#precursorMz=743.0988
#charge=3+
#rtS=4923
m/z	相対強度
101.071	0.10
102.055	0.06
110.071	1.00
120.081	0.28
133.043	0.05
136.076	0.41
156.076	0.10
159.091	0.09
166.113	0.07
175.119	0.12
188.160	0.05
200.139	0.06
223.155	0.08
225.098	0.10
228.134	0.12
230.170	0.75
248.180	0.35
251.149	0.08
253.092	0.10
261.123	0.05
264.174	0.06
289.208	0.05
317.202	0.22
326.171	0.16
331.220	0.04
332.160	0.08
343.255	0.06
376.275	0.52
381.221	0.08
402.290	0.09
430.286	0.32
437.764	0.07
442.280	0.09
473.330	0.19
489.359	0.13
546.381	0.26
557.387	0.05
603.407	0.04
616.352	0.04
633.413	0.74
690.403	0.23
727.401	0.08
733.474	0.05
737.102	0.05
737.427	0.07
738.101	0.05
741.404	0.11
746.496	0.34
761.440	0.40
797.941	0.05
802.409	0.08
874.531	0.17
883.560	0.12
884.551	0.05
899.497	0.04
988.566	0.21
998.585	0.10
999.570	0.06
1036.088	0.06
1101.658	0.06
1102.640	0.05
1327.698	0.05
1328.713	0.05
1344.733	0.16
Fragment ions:
- y1 +K(tmt), 376.275
- y2 +L, 489.359
- y3 +G, 546.381
- y4 +S, 633.413
- y5 +L, 746.496
- y6 +H, 883.560
- y6^2, 442.280
- y7 +D, 998.585
- b1 +(tmt)-S, 317.202
- b2 +L, 430.286
- b4 +PY, 690.403
- b5 +A, 761.440
- b6 +L, 874.531
- b7 +N, 988.566
- b8 +L, 1101.658
- b10 +QD, 1344.733
- b11^2 +H, 741.404
- b12^2 +L, 797.941
- b10-NH3, 1327.698
- a1, 289.208
- a2, 402.290
- parent-H2O^3, 737.102
- parent-NH3^3, 737.427
- int LN-CO, 200.139
- int HL-CO, 223.155
- int DH-CO, 225.098
- int LN, 228.134
- int HL, 251.149
- int DH, 253.092
- int PY, 261.123
- int PYA, 332.160
- Imm-Q, 101.071
- Imm-H, 110.071
- Imm-Y, 136.076
- tag ion, 230.170
- b10-NH3 isotope, 1328.713
Proposed peptides:
#1 (tmt)-SLPYALNLQDHLSGLK(tmt) (confidence 0.99)
Molecular formula: C96[13C]8H169N23[15N]2O28 | Error: -1.4 ppm | Cleavages seen: 14 of 15 | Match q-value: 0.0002 | Protein's organism: Canis lupus | Observed mass: 2226.275 Da

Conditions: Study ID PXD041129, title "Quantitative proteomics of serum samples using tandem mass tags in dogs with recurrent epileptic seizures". Sample source (organism): Canis lupus. Serum proteins reduced, alkylated, acetone precipitated, trypsin digested, TMT six-plex labeled, combined with internal standard pool; nanoLC C18 120 min gradient, Q Exactive Plus DDA Top8. Experimental condition: material: serum. Digestion of the proteins employed trypsin.